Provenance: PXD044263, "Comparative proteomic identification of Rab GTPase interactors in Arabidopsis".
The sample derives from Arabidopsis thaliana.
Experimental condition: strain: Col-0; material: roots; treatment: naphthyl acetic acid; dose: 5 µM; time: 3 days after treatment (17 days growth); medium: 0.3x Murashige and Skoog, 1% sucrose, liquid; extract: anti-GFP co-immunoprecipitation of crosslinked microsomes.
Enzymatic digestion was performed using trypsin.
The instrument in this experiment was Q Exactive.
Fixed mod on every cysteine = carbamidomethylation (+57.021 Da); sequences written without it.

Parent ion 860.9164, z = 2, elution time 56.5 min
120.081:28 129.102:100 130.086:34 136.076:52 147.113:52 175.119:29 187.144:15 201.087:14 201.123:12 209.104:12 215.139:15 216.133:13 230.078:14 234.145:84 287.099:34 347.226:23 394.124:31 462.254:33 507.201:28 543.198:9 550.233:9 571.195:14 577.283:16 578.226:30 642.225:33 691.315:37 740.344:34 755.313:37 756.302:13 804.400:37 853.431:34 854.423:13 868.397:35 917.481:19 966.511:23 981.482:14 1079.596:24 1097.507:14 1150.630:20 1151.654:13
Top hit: DNGM[Oxidation]HALIIYDDLSK (0.99)
Modified residues: oxidation on M4
Molecular formula: C74H117N19O26S
Backbone bonds with an ion: 12 of 14
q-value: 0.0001
Precursor neutral mass: 1719.818 Da
Fragment assignments:
120.081 28 unknown
129.102 100 y1-H2O
130.086 34 y1-NH3
136.076 52 imm Y
147.113 52 y1
175.119 29 unknown
187.144 15 unknown
201.087 14 unknown
201.123 12 internal LS
209.104 12 internal HA
215.139 15 unknown
216.133 13 y2-H2O
230.078 14 b2
234.145 84 y2
287.099 34 b3
347.226 23 y3
394.124 31 internal YDD
462.254 33 y4
507.201 28 unknown
543.198 9 a5
550.233 9 unknown
571.195 14 b5
577.283 16 y5
578.226 30 unknown
642.225 33 b6
691.315 37 b7-CH4SO
740.344 34 y6
755.313 37 b7
756.302 13 unknown
804.400 37 b8-CH4SO
853.431 34 y7
854.423 13 unknown
868.397 35 b8
917.481 19 b9-CH4SO
966.511 23 y8
981.482 14 b9
1079.596 24 y9
1097.507 14 unknown
1150.630 20 y10
1151.654 13 unknown